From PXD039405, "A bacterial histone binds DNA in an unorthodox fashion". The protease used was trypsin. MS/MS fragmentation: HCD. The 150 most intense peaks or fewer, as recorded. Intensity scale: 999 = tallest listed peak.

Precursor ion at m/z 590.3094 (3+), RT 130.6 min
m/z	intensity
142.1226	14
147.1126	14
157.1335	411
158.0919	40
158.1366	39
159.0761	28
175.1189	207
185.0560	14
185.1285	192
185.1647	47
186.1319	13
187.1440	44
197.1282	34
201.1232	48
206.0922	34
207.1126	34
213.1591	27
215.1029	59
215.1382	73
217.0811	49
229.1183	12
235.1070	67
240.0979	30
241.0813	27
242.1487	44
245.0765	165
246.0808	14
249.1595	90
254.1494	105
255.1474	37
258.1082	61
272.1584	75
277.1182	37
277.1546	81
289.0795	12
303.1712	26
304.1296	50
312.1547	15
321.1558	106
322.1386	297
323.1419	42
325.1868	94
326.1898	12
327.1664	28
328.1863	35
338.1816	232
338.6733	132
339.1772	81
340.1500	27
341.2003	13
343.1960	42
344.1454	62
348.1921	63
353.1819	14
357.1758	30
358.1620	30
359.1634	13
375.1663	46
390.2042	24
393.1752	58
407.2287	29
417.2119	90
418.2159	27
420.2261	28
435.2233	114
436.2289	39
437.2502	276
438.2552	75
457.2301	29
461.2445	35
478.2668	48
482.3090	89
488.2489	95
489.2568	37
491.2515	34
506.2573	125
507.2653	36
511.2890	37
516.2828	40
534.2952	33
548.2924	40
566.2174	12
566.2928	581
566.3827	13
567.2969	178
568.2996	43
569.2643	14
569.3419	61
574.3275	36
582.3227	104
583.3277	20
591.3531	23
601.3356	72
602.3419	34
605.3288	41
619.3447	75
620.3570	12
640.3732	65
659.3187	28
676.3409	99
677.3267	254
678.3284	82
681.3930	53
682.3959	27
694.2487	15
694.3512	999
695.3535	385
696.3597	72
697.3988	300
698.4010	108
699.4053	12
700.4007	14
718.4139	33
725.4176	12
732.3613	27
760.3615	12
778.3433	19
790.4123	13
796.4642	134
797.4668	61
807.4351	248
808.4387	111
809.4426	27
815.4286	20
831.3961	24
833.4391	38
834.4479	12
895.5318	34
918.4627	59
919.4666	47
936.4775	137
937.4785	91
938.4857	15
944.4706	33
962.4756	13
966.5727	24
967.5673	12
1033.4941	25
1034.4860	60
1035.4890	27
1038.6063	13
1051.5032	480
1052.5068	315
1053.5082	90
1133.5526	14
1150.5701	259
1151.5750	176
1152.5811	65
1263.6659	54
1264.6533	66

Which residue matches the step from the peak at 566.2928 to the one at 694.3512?
A gap of 128.0584 fits glutamine (Q), residue mass 128.0586.

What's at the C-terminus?
Arginine [R].

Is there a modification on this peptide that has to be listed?
Modifications to report: none.

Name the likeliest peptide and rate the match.
ALSAYLVDEIQEVYR
Reliability: 99%

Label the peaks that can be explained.
157.1335 a2, 158.0919 y1-NH3, 158.1366 a2 M+1, 159.0761 int. SA, 175.1189 y1, 185.1285 b2, 185.1647 int. LV-CO, 186.1319 b2 M+1, 201.1232 int. LS, 207.1126 int. AY-CO, 213.1591 int. LV, 215.1029 int. VD, 217.0811 int. DE-CO, 229.1183 int. EV, 235.1070 int. AY, 240.0979 int. QE-H2O, 242.1487 int. IQ, 245.0765 int. DE, 246.0808 int. DE M+1, 249.1595 int. YL-CO, 254.1494 b3-H2O, 258.1082 int. QE, 272.1584 b3, 277.1546 int. YL, 304.1296 int. SAY-H2O, 321.1558 y2-NH3, 322.1386 int. SAY, 323.1419 int. SAY M+1, 325.1868 b4-H2O, 326.1898 b4-H2O M+1, 328.1863 int. LVD, 338.1816 y2, 338.6733 y5-H2O^2+, 339.1772 y5-H2O^2+ M+1, 340.1500 int. DEI-H2O, 343.1960 b4, 344.1454 int. VDE, 348.1921 int. AYL, 357.1758 int. QEV, 358.1620 int. DEI, 359.1634 int. DEI M+1, 420.2261 y3-NH3, 435.2233 int. LSAY, 436.2289 int. LSAY M+1, 437.2502 y3, 438.2552 y3 M+1, 457.2301 int. LVDE, 478.2668 a5, 488.2489 b5-H2O, 489.2568 b5-H2O M+1, 491.2515 int. YLVD, 506.2573 b5, 507.2653 b5 M+1, 566.2928 y4, 567.2969 y4 M+1, 568.2996 y4 M+2, 591.3531 a6, 601.3356 b6-H2O, 602.3419 b6-H2O M+1, 619.3447 b6, 676.3409 y5-H2O, 677.3267 y5-NH3, 678.3284 y5-NH3 M+1, 694.3512 y5, 695.3535 y5 M+1, 696.3597 y5 M+2, 700.4007 b7-H2O, 718.4139 b7, 790.4123 y6-NH3, 807.4351 y6, 808.4387 y6 M+1, 809.4426 y6 M+2, 815.4286 b8-H2O, 833.4391 b8, 834.4479 b8 M+1, 918.4627 y7-H2O, 919.4666 y7-H2O M+1, 936.4775 y7, 937.4785 y7 M+1, 938.4857 y7 M+2, 944.4706 b9-H2O, 962.4756 b9, 1033.4941 y8-H2O, 1034.4860 y8-NH3, 1035.4890 y8-NH3 M+1, 1051.5032 y8, 1052.5068 y8 M+1, 1053.5082 y8 M+2, 1133.5526 y9-NH3, 1150.5701 y9, 1151.5750 y9 M+1, 1152.5811 y9 M+2, 1263.6659 y10

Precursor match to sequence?
Compared with the calculated m/z (590.3087), the error amounts to +1.2 ppm.

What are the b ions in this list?
b2, b3, b4, b5, b6, b7, b8 and b9.

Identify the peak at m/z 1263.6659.
Ion: y10. m/z: 1263.6659. Corresponds to the last 10 residues (LVDEIQEVYR), charge 1+.

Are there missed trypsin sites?
There are none.